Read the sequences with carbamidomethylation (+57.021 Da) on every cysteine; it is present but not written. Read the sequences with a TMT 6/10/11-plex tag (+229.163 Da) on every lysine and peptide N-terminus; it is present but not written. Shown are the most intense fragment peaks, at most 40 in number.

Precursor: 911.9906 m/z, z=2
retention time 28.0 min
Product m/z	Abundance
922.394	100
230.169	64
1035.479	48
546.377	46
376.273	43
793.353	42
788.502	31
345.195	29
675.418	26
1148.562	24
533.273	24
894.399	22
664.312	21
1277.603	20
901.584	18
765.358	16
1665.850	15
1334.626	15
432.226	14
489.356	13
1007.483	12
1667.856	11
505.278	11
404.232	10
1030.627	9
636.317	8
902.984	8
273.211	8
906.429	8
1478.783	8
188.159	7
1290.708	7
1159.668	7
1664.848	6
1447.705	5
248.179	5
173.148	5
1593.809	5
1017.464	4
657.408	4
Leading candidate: DSTMEEILEGLK 99%
Mods: only the fixed ones
Calculated monoisotopic mass: 1821.9800 Da
Precursor mass error: -7.3 ppm
Matched intensity: 91%
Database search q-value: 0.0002
Neutral mass: 1821.967 Da
Residues the ladder does not order: none
Matched peaks: {"230.169": "tag ion", "345.195": "b1", "376.273": "y1", "404.232": "a2", "432.226": "b2", "489.356": "y2", "505.278": "a3", "533.273": "b3", "546.377": "y3", "636.317": "a4", "657.408": "y4-H2O", "664.312": "b4", "675.418": "y4", "765.358": "a5", "788.502": "y5", "793.353": "b5", "894.399": "a6", "901.584": "y6", "902.984": "precursor-H2O++", "922.394": "b6", "1007.483": "a7", "1017.464": "b7-H2O", "1030.627": "y7", "1035.479": "b7", "1148.562": "b8", "1159.668": "y8", "1277.603": "b9", "1290.708": "y9", "1334.626": "b10", "1447.705": "b11", "1478.783": "y11"}

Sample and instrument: The proteins underwent trypsin digestion. The method of fragmentation was HCD.